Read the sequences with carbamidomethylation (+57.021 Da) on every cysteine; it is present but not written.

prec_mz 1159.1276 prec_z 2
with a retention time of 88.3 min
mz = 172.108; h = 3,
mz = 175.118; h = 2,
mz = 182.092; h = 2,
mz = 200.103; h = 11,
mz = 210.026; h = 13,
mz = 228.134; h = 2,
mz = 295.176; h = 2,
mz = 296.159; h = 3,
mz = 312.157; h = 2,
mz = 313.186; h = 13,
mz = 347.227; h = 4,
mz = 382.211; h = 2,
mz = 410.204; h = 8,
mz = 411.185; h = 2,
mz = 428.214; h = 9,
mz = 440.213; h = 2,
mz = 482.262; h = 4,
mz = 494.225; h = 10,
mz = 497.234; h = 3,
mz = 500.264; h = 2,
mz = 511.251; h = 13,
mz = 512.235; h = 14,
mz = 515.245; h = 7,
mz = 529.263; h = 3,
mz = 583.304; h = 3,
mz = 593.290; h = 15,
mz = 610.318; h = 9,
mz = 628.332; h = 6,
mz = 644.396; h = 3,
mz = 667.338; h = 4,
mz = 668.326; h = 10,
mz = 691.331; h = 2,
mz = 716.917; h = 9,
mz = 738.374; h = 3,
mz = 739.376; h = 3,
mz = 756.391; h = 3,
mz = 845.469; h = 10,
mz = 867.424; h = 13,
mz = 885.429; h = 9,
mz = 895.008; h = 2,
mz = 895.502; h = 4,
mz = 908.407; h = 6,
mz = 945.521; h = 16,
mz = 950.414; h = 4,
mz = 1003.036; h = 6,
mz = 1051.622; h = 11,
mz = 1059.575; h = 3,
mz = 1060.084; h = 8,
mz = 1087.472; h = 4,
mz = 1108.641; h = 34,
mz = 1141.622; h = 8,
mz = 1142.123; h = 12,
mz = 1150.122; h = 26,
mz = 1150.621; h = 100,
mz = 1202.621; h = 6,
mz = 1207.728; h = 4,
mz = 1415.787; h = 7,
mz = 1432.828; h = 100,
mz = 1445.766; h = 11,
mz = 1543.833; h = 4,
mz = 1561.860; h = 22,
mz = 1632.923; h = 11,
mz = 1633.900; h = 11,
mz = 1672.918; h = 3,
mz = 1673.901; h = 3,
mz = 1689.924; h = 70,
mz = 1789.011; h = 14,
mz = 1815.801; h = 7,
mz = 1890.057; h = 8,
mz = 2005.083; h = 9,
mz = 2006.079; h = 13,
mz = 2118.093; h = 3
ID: QAIDTVGAEPQVGPGPRPSISIK
Posterior probability: 99%
Also possible: nothing close
PTMs: none; Bond coverage: 13 of 22; Species: Pseudomonas aeruginosa; Order not fixed by the main ion series: Q1-A2, P10-Q11, P14-R17, P18-I20, S21-K23
Annotated peaks:
a2	172.108
b2-H2O	182.092
b2	200.103
int QV	228.134
b3-H2O	295.176
b3-NH3	296.159
b3	313.186
y3	347.227
int PQVG	382.211
b4-H2O	410.204
b4-NH3	411.185
b4	428.214
b5-H2O	511.251
b5-NH3	512.235
b5	529.263
b6-H2O	610.318
b6	628.332
y6	644.396
b7-H2O	667.338
b7-NH3	668.326
y14²⁺	716.917
b8-H2O	738.374
b8-NH3	739.376
b8	756.391
y17²⁺	845.469
b9-H2O	867.424
b9	885.429
y18²⁺	895.008
y18²⁺ 13C	895.502
y19²⁺	945.521
y20²⁺	1003.036
y10	1051.622
y21²⁺	1059.575
y11	1108.641
p-H2O²⁺	1150.122
p-NH3²⁺	1150.621
y12	1207.728
y14-NH3	1415.787
y14	1432.828
y15-H2O	1543.833
y15	1561.860
y16	1632.923
y17-NH3	1672.918
y17	1689.924
y18	1789.011
y19	1890.057
y20	2005.083
y20 13C	2006.079

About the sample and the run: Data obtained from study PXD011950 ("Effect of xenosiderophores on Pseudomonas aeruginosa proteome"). The analysed material came from Pseudomonas aeruginosa PAO1. Experimental condition: strain: PAO1; material: cell lysate; medium: iron-starvation medium. Proteins were proteolysed with trypsin. Run on Q Exactive.